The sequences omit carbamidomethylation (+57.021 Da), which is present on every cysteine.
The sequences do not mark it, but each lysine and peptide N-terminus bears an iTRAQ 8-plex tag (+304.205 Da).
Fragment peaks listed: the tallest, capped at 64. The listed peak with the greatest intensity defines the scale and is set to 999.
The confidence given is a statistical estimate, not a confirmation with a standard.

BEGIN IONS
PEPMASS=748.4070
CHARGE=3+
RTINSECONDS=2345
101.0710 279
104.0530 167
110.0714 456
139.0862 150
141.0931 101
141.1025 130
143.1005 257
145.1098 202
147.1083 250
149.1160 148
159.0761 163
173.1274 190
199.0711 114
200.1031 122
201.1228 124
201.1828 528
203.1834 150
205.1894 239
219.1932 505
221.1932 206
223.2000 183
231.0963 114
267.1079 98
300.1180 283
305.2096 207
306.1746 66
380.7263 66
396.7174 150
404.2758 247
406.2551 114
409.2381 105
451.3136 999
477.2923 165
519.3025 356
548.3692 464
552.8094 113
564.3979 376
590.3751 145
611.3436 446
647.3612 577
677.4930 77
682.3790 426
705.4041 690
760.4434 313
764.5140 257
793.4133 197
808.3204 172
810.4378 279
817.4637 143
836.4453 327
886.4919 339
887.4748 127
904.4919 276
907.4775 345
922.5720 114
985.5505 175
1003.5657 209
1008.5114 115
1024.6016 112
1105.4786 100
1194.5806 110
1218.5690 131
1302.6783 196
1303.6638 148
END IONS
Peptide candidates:
1. VN[Deamidated]QIGSVTESIQACK - 50%
2. VN[Deamidated]QIGSVTESLQACK - 50%
Mass alone cannot separate the I and L versions.
Peak labels (best match):
101.0710: Q immonium
305.2096: intact tag
306.1746: y2²⁺
404.2758: b1
451.3136: y1
519.3025: b2
611.3436: y2
647.3612: b3
682.3790: y3
760.4434: b4
793.4133: y4-NH3
810.4378: y4
817.4637: b5
886.4919: b6-H2O
887.4748: b6-NH3
904.4919: b6
985.5505: b7-H2O
1003.5657: b7
1302.6783: b10-H2O
1303.6638: b10-NH3

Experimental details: The enzyme used for digestion was trypsin. The spectra were recorded on Q Exactive.